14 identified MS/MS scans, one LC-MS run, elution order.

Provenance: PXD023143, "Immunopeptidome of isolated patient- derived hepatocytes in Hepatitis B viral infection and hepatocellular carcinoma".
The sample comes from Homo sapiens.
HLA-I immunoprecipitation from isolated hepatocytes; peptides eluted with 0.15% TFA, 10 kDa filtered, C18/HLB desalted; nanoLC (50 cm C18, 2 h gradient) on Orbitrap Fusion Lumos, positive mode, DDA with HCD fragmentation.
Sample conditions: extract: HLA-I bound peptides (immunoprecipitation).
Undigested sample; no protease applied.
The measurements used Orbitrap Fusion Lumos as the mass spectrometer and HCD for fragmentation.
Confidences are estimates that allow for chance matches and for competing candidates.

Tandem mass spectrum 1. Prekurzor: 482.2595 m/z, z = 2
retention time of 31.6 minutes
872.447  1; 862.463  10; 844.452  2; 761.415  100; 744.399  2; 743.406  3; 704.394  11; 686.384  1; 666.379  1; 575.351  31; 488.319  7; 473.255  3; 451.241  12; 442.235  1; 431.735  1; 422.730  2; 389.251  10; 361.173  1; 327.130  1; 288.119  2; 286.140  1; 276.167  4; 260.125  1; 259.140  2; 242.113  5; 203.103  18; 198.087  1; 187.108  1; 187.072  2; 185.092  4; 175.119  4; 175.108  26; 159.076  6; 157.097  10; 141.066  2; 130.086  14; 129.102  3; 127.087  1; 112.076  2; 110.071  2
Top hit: TTGESVITR
Match confidence: 0.99
Molecular formula: C39H70N12O16
Precursor error: +1.2 ppm
Matched intensity: 83%
Precursor neutral mass: 962.504 Da
Order not fixed by the main ion series: none
Fragment assignments: TG-H2O internal at 141.066 | TG internal at 159.076 | a2 at 175.108 | y1 at 175.119 | b2-H2O at 185.092 | GE internal at 187.072 | SV internal at 187.108 | b2 at 203.103 | b3-H2O at 242.113 | y2-NH3 at 259.140 | b3 at 260.125 | y2 at 276.167 | TGE internal at 288.119 | y3 at 389.251 | y8-H2O(2+) at 422.730 | y8(2+) at 431.735 | precursor-H2O(2+) at 473.255 | y4 at 488.319 | y5 at 575.351 | y6-H2O at 686.384 | y6 at 704.394 | y7-H2O at 743.406 | y7 at 761.415 | y8-H2O at 844.452 | y8 at 862.463

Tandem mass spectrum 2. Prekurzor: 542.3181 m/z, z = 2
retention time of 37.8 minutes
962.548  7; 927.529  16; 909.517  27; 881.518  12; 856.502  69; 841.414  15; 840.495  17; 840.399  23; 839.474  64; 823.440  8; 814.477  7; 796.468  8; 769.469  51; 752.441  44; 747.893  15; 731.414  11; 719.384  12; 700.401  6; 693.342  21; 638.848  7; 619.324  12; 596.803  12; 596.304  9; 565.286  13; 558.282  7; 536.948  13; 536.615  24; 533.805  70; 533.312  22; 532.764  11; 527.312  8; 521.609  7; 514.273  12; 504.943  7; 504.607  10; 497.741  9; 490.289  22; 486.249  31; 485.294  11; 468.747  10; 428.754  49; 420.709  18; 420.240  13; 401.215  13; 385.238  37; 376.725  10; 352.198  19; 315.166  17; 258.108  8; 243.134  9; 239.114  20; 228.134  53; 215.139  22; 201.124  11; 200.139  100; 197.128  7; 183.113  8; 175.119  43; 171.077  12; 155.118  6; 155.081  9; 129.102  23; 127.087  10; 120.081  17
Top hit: NISPLVRER
Match confidence: 0.99
Molecular formula: C46H82N16O14
Precursor error: +1.8 ppm
Matched intensity: 55%
Precursor neutral mass: 1082.622 Da
Order not fixed by the main ion series: P4-E8
Fragment assignments: y1 at 175.119 | IS-H2O internal at 183.113 | a2 at 200.139 | IS internal at 201.124 | b2 at 228.134 | b3 at 315.166 | y6-NH3(2+) at 376.725 | y6(2+) at 385.238 | y7-NH3(2+) at 420.240 | y7(2+) at 428.754 | y8(2+) at 485.294 | precursor-H2O(2+) at 533.312 | precursor-NH3(2+) at 533.805 | y6-NH3 at 752.441 | y6 at 769.469 | y7-NH3 at 839.474 | y7 at 856.502 | a8 at 881.518 | b8 at 909.517

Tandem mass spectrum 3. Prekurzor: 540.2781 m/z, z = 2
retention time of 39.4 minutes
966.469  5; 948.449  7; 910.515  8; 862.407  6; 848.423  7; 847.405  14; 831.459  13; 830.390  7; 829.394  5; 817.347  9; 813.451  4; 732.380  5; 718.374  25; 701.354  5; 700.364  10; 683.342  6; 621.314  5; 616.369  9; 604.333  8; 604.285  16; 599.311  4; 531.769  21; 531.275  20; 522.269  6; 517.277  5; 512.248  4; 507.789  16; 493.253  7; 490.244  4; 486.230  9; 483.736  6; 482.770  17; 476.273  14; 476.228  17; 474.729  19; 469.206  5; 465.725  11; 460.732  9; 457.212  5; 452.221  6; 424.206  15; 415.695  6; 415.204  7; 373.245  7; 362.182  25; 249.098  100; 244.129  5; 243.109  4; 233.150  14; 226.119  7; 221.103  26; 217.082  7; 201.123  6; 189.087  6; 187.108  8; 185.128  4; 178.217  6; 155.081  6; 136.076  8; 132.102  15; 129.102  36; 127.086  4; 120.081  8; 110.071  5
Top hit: (pyro)-QHLNQKDTL
Match confidence: 0.99
Molecular formula: C46H74N14O16
Precursor error: +0.9 ppm
Matched intensity: 65%
Precursor neutral mass: 1078.542 Da
Order not fixed by the main ion series: Q1-H2
Fragment assignments: imm. H at 110.071 | y1 at 132.102 | DT-CO internal at 189.087 | DT internal at 217.082 | a2 at 221.103 | y2 at 233.150 | NQ internal at 243.109 | KD internal at 244.129 | b2 at 249.098 | b3 at 362.182 | b7-H2O(2+) at 415.204 | b7-NH3(2+) at 415.695 | b7(2+) at 424.206 | b8-H2O(2+) at 465.725 | b8(2+) at 474.729 | b4 at 476.228 | y4 at 476.273 | NQKD internal at 486.230 | HLNQ internal at 493.253 | precursor-H2O(2+) at 531.275 | precursor-NH3(2+) at 531.769 | b5 at 604.285 | y5 at 604.333 | y6-H2O at 700.364 | y6-NH3 at 701.354 | y6 at 718.374 | b6 at 732.380 | y7-H2O at 813.451 | b7-H2O at 829.394 | y7 at 831.459 | b7 at 847.405 | b8 at 948.449

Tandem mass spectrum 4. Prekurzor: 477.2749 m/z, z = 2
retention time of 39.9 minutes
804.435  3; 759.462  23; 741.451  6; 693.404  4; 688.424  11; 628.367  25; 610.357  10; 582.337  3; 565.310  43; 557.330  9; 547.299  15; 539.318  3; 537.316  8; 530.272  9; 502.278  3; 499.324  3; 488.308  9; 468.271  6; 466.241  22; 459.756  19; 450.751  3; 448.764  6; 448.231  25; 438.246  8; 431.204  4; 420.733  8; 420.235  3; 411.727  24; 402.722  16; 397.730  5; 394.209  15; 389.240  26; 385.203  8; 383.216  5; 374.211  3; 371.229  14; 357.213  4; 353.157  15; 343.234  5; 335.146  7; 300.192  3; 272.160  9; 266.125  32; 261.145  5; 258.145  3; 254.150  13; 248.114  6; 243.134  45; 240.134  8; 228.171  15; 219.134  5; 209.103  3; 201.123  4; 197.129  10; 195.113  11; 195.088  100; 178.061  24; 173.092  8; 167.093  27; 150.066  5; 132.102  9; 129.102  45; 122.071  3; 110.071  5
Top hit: GHASIVKEL
Match confidence: 0.99
Molecular formula: C42H72N12O13
Precursor error: +1.1 ppm
Matched intensity: 70%
Precursor neutral mass: 952.535 Da
Order not fixed by the main ion series: none
Fragment assignments: imm. H at 110.071 | y1 at 132.102 | a2 at 167.093 | b2 at 195.088 | SI internal at 201.123 | HA internal at 209.103 | VK internal at 228.171 | KE-H2O internal at 240.134 | y2-H2O at 243.134 | b3-H2O at 248.114 | ASI-H2O internal at 254.150 | KE internal at 258.145 | y2 at 261.145 | b3 at 266.125 | ASI internal at 272.160 | SIV internal at 300.192 | b4-H2O at 335.146 | b4 at 353.157 | VKE internal at 357.213 | y3-H2O at 371.229 | y3 at 389.240 | b8-H2O(2+) at 402.722 | b8(2+) at 411.727 | a5 at 438.246 | b5-H2O at 448.231 | y8(2+) at 448.764 | b5 at 466.241 | precursor-H2O(2+) at 468.271 | y4 at 488.308 | a6 at 537.316 | b6-H2O at 547.299 | b6 at 565.310 | y6 at 688.424 | b7 at 693.404 | y7-H2O at 741.451 | y7 at 759.462 | b8-H2O at 804.435

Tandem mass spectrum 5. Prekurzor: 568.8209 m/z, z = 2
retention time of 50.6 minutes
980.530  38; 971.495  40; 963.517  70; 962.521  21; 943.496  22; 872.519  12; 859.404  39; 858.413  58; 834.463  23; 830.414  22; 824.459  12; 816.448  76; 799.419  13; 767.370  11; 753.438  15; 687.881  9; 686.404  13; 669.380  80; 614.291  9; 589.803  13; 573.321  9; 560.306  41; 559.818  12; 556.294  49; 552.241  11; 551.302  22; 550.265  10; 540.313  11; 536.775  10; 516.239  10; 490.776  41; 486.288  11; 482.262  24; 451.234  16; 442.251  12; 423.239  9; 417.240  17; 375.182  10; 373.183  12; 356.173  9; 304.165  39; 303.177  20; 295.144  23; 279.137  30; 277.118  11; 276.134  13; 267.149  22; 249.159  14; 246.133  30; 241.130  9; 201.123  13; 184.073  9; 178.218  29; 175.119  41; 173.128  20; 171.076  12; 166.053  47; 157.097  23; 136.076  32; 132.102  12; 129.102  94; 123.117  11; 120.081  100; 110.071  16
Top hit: GVFFINRQR
Match confidence: 0.99
Molecular formula: C52H81N17O12
Precursor error: +1.9 ppm
Matched intensity: 55%
Precursor neutral mass: 1135.627 Da
Order not fixed by the main ion series: N6-R7
Fragment assignments: imm. F at 120.081 | a2 at 129.102 | b2 at 157.097 | y1 at 175.119 | FF-CO internal at 267.149 | FF internal at 295.144 | y2 at 303.177 | b3 at 304.165 | y6(2+) at 417.240 | a4 at 423.239 | y3-NH3 at 442.251 | b4 at 451.234 | y7-NH3(2+) at 482.262 | y7(2+) at 490.776 | y8(2+) at 540.313 | y4-NH3 at 556.294 | precursor-H2O(2+) at 559.818 | precursor-NH3(2+) at 560.306 | y4 at 573.321 | y5-NH3 at 669.380 | y5 at 686.404 | b7-H2O at 816.448 | b7 at 834.463 | b8 at 962.521 | y7-NH3 at 963.517

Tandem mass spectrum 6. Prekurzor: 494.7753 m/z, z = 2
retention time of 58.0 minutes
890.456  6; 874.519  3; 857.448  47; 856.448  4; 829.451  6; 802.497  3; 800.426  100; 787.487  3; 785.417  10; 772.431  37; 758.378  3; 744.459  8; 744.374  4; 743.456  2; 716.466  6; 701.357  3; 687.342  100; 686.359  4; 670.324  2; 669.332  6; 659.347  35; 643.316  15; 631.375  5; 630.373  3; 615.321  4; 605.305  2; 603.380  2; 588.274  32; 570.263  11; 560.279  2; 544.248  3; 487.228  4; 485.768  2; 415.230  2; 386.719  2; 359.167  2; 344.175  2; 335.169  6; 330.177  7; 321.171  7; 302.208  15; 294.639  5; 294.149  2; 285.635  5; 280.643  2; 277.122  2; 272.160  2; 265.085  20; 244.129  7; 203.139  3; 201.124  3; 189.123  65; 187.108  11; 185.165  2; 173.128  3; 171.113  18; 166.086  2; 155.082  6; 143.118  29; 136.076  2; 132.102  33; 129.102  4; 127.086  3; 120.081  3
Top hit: SRDQTVLGL
Match confidence: 0.99
Molecular formula: C41H73N13O15
Precursor error: +1.2 ppm
Matched intensity: 72%
Precursor neutral mass: 987.536 Da
Order not fixed by the main ion series: S1-D3
Fragment assignments: y1 at 132.102 | y2-H2O at 171.113 | TV-CO internal at 173.128 | y2 at 189.123 | TV internal at 201.124 | b5-H2O(2+) at 285.635 | b5(2+) at 294.639 | y3 at 302.208 | b6-H2O(2+) at 335.169 | b6(2+) at 344.175 | b3 at 359.167 | precursor-H2O(2+) at 485.768 | b4 at 487.228 | a5 at 560.279 | b5-H2O at 570.263 | b5 at 588.274 | a6 at 659.347 | b6-H2O at 669.332 | b6 at 687.342 | a7 at 772.431 | b7 at 800.426 | a8 at 829.451 | b8 at 857.448

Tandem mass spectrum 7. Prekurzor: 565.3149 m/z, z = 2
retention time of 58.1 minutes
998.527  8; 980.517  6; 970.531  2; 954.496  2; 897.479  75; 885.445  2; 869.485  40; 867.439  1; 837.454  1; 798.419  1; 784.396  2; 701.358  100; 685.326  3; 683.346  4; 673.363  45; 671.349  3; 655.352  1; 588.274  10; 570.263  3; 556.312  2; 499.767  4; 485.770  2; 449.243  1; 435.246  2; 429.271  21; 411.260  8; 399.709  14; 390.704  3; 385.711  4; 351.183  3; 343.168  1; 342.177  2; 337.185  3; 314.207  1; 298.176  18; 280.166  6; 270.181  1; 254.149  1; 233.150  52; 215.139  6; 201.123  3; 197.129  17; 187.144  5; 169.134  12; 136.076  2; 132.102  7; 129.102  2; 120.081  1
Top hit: TREGGSIPVTL
Match confidence: 0.99
Molecular formula: C48H84N14O17
Precursor error: +1.2 ppm
Matched intensity: 92%
Precursor neutral mass: 1128.615 Da
Order not fixed by the main ion series: T1-S6
Fragment assignments: y1 at 132.102 | PV-CO internal at 169.134 | PV internal at 197.129 | SI internal at 201.123 | y2-H2O at 215.139 | y2 at 233.150 | SIP-H2O internal at 280.166 | SIP internal at 298.176 | y3-H2O at 314.207 | b7-H2O(2+) at 342.177 | b7(2+) at 351.183 | b8-H2O(2+) at 390.704 | b8(2+) at 399.709 | y4-H2O at 411.260 | y4 at 429.271 | b9(2+) at 449.243 | b10(2+) at 499.767 | precursor-H2O(2+) at 556.312 | b6-H2O at 570.263 | b6 at 588.274 | a7 at 673.363 | b7-H2O at 683.346 | b7 at 701.358 | a9 at 869.485 | b9 at 897.479 | a10 at 970.531 | b10-H2O at 980.517 | b10 at 998.527

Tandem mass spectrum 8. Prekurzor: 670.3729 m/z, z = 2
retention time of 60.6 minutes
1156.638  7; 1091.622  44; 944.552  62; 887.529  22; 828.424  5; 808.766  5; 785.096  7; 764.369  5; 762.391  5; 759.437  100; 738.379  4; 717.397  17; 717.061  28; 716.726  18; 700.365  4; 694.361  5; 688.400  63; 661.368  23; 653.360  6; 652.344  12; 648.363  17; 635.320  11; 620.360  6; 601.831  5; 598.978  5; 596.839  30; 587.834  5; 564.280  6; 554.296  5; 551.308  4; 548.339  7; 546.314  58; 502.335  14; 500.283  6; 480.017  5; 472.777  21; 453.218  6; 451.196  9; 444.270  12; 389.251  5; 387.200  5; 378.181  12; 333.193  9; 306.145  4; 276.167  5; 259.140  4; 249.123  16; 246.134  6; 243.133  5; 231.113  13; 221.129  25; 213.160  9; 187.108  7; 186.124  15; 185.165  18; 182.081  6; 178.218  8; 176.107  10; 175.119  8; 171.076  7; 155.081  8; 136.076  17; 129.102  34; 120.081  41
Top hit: FTFGKAGEILTR
Match confidence: 0.99
Molecular formula: C62H98N16O17
Precursor error: +1.2 ppm
Matched intensity: 67%
Precursor neutral mass: 1338.731 Da
Order not fixed by the main ion series: G7-E8
Fragment assignments: imm. F at 120.081 | y1 at 175.119 | GK internal at 186.124 | a2 at 221.129 | b2-H2O at 231.113 | EI internal at 243.133 | b2 at 249.123 | y2-NH3 at 259.140 | y2 at 276.167 | TFG internal at 306.145 | FGK internal at 333.193 | b3-H2O at 378.181 | y3 at 389.251 | y8(2+) at 444.270 | b4 at 453.218 | y9(2+) at 472.777 | y4 at 502.335 | y10(2+) at 546.314 | b5-NH3 at 564.280 | y11-H2O(2+) at 587.834 | y11(2+) at 596.839 | b6-NH3 at 635.320 | b6 at 652.344 | precursor-H2O(2+) at 661.368 | y6 at 688.400 | y7 at 759.437 | y8 at 887.529 | y9 at 944.552 | y10 at 1091.622

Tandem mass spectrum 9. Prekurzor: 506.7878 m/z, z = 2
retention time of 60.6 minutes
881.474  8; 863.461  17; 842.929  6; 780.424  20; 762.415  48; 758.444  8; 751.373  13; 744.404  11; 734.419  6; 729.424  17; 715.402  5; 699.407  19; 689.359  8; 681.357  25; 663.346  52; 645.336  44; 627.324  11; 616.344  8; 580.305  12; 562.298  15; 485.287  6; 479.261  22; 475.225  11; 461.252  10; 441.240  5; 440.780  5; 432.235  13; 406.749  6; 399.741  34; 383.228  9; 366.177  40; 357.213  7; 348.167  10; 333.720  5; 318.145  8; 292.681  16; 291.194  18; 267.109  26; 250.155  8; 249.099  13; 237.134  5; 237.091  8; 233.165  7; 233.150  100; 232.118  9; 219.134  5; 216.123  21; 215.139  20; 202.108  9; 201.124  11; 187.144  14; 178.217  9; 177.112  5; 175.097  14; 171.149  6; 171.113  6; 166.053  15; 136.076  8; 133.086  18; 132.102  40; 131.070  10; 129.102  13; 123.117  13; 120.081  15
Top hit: EHVLTTVTL
Match confidence: 0.99
Molecular formula: C45H77N11O15
Precursor error: +1.0 ppm
Matched intensity: 51%
Precursor neutral mass: 1011.561 Da
Order not fixed by the main ion series: E1-H2
Fragment assignments: y1 at 132.102 | TV internal at 201.124 | y2-H2O at 215.139 | y2 at 233.150 | HV internal at 237.134 | b2-H2O at 249.099 | b2 at 267.109 | b3-H2O at 348.167 | b3 at 366.177 | b8-H2O(2+) at 432.235 | b8(2+) at 441.240 | b4-H2O at 461.252 | b4 at 479.261 | b5-H2O at 562.298 | b5 at 580.305 | b6-H2O at 663.346 | b6 at 681.357 | b7-H2O at 762.415 | b7 at 780.424 | b8-H2O at 863.461 | b8 at 881.474

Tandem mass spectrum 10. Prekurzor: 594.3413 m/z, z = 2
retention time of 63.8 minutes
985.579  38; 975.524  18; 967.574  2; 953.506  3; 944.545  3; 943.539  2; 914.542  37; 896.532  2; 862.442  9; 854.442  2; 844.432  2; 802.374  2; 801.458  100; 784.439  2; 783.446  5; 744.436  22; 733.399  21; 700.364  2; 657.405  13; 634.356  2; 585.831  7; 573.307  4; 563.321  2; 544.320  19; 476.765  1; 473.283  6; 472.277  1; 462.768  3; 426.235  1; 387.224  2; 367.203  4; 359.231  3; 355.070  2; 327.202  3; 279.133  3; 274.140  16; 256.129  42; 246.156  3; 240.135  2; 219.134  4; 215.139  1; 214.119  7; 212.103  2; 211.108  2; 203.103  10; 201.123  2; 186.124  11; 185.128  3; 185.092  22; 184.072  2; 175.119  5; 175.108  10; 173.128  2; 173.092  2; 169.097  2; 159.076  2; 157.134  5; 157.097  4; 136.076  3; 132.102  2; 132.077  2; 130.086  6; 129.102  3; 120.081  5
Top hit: TTALGSLANIAR
Match confidence: 0.99
Molecular formula: C50H90N16O17
Precursor error: +0.9 ppm
Matched intensity: 72%
Precursor neutral mass: 1186.668 Da
Order not fixed by the main ion series: N9-I10
Fragment assignments: AL-CO internal at 157.134 | TA internal at 173.092 | SL-CO internal at 173.128 | a2 at 175.108 | y1 at 175.119 | b2-H2O at 185.092 | AL internal at 185.128 | SL internal at 201.123 | b2 at 203.103 | y2 at 246.156 | b3-H2O at 256.129 | b3 at 274.140 | a4 at 359.231 | b4 at 387.224 | b5-H2O at 426.235 | y4 at 473.283 | y5 at 544.320 | precursor-NH3(2+) at 585.831 | y6 at 657.405 | y7 at 744.436 | y8-H2O at 783.446 | y8-NH3 at 784.439 | y8 at 801.458 | y9-H2O at 896.532 | y9 at 914.542 | y10-H2O at 967.574 | y10 at 985.579

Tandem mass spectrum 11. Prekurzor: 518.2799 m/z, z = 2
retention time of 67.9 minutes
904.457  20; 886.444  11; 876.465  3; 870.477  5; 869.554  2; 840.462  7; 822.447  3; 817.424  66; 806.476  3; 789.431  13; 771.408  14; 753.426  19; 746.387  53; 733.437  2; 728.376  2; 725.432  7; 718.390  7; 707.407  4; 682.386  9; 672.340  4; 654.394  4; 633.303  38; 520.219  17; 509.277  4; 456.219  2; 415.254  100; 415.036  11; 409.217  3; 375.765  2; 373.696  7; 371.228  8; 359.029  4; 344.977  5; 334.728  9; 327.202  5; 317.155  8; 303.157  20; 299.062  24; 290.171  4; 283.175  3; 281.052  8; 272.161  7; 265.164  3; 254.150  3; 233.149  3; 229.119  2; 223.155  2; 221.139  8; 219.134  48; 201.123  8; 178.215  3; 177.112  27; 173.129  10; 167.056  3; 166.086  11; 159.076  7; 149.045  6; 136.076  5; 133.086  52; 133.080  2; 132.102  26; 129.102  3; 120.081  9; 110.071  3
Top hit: RTM(ox)DILASL
Match confidence: 0.99
Molecular formula: C43H78N12O15S
Precursor error: +2.1 ppm
Matched intensity: 49%
Precursor neutral mass: 1034.545 Da
Order not fixed by the main ion series: R1-D4
Fragment assignments: y1 at 132.102 | AS internal at 159.076 | y2-H2O at 201.123 | y2 at 219.134 | DI internal at 229.119 | y3-H2O at 272.161 | y3 at 290.171 | b5(2+) at 317.155 | b6(2+) at 373.696 | b7(2+) at 409.217 | b4-CH4SO at 456.219 | precursor-H2O(2+) at 509.277 | b4 at 520.219 | b5 at 633.303 | b6-CH4SO at 682.386 | a6 at 718.390 | b6-H2O at 728.376 | b6 at 746.387 | b7-CH4SO at 753.426 | a7 at 789.431 | b7 at 817.424 | b8-CH4SO at 840.462 | a8 at 876.465 | b8-H2O at 886.444 | b8 at 904.457

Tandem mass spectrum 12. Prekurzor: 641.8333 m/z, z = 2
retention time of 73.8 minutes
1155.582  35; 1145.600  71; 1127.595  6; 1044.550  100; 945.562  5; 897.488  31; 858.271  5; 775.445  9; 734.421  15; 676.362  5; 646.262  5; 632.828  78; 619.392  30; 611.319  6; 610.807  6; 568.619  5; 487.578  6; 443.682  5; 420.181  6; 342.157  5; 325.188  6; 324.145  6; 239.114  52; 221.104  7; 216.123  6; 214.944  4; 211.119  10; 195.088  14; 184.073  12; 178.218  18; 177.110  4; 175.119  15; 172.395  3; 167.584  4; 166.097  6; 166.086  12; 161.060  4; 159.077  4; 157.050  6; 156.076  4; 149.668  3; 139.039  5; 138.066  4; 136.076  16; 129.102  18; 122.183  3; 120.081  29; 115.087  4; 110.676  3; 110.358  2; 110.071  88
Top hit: HTFYDFIIAR
Match confidence: 0.99
Molecular formula: C62H87N15O15
Precursor error: +1.1 ppm
Matched intensity: 69%
Precursor neutral mass: 1281.652 Da
Order not fixed by the main ion series: F6-A9
Fragment assignments: imm. H at 110.071 | imm. F at 120.081 | imm. Y at 136.076 | y1 at 175.119 | a2 at 211.119 | b2-H2O at 221.104 | b2 at 239.114 | y5 at 619.392 | precursor-H2O(2+) at 632.828 | b5-H2O at 646.262 | y6 at 734.421 | y7 at 897.488 | y8 at 1044.550 | y9-H2O at 1127.595 | y9 at 1145.600

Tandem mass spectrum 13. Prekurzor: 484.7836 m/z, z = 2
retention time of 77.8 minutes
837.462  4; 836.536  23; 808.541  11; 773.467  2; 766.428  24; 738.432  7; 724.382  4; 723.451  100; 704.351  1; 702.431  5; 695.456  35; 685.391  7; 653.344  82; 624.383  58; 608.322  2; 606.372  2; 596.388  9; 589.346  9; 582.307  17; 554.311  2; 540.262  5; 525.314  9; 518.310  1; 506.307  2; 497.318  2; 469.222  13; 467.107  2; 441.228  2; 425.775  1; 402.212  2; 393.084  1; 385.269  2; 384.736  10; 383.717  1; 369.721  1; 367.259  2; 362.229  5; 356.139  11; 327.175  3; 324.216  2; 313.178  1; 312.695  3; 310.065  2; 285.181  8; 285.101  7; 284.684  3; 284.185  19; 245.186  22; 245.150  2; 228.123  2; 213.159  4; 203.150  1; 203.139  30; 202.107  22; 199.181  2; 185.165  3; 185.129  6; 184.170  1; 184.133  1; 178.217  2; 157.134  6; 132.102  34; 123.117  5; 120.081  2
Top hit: M(ox)HALLAIAL
Match confidence: 0.99
Molecular formula: C44H77N11O11S
Precursor error: +0.2 ppm
Matched intensity: 39%
Precursor neutral mass: 967.553 Da
Order not fixed by the main ion series: M1-H2
Fragment assignments: y1 at 132.102 | y2-H2O at 185.129 | y2 at 203.139 | b2 at 285.101 | b6(2+) at 327.175 | b3 at 356.139 | b7(2+) at 383.717 | a4 at 441.228 | b4 at 469.222 | b5-CH4SO at 518.310 | a5 at 554.311 | b5 at 582.307 | b6-CH4SO at 589.346 | b6 at 653.344 | b7-CH4SO at 702.431 | a7 at 738.432 | b7 at 766.428 | b8-CH4SO at 773.467 | b8 at 837.462

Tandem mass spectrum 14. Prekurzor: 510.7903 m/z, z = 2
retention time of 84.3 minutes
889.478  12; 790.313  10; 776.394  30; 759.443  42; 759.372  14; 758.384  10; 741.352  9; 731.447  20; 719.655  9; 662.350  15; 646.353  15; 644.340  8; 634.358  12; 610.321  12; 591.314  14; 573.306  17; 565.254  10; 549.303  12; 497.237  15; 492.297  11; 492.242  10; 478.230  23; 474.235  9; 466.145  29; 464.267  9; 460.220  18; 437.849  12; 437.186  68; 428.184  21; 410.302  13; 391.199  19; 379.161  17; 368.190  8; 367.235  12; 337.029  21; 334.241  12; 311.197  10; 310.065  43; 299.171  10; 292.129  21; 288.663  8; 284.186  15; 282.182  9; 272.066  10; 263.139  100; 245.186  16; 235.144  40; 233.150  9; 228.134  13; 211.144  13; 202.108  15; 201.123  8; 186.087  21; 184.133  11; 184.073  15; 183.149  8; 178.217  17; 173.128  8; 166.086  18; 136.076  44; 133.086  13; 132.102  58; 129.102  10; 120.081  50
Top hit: VYQSLANLI
Match confidence: 0.99
Molecular formula: C47H77N11O14
Precursor error: +0.9 ppm
Matched intensity: 40%
Precursor neutral mass: 1019.566 Da
Order not fixed by the main ion series: V1-Y2
Fragment assignments: y1 at 132.102 | imm. Y at 136.076 | a2 at 235.144 | y2 at 245.186 | b2 at 263.139 | LAN internal at 299.171 | YQS internal at 379.161 | b3 at 391.199 | b4-H2O at 460.220 | b4 at 478.230 | YQSL internal at 492.242 | b5-H2O at 573.306 | b5 at 591.314 | a6 at 634.358 | b6-H2O at 644.340 | b6 at 662.350 | b7-H2O at 758.384 | b7-NH3 at 759.372 | b7 at 776.394 | b8 at 889.478